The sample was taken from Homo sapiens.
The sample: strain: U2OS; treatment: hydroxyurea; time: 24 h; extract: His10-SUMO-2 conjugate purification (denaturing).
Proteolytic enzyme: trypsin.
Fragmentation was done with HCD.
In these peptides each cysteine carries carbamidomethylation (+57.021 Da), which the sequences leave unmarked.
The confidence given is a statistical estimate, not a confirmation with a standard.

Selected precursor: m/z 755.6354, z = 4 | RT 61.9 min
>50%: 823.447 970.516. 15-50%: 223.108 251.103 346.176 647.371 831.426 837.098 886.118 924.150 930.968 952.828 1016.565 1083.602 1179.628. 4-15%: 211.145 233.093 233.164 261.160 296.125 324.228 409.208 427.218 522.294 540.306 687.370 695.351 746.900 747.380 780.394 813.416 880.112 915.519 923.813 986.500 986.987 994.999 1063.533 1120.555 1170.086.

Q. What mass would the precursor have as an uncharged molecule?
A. The calculation (m/z − 1.00728) × 4 returns 3018.512 Da.

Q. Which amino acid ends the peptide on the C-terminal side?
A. The residue is lysine (K).

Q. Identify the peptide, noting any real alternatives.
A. YSLFAVVNHQGTLESGHYTSFIRQHK (99%)

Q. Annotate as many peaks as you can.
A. 223.11 a2; 233.09 b2-H2O; 233.16 int LF-CO; 251.10 b2; 261.16 int LF; 346.18 b3-H2O; 747.38 y19+++; 780.39 b14++; 813.42 y21+++; 837.10 y22+++; 886.12 y23+++; 915.52 y7; 923.81 y24+++; 924.15 y24+++ isotope; 930.97 y16++; 952.83 y25+++; 995.00 y17++; 1016.57 y8; 1063.53 y18++; 1120.56 y19++; 1170.09 y20++; 1179.63 y9
Further peaks fit a co-eluting peptide: ESPLLFPYYPRK (2+, m/z 755.41): 427.22 b4; 540.31 b5; 687.37 b6; 823.45 y6; 970.52 y7; 1083.60 y8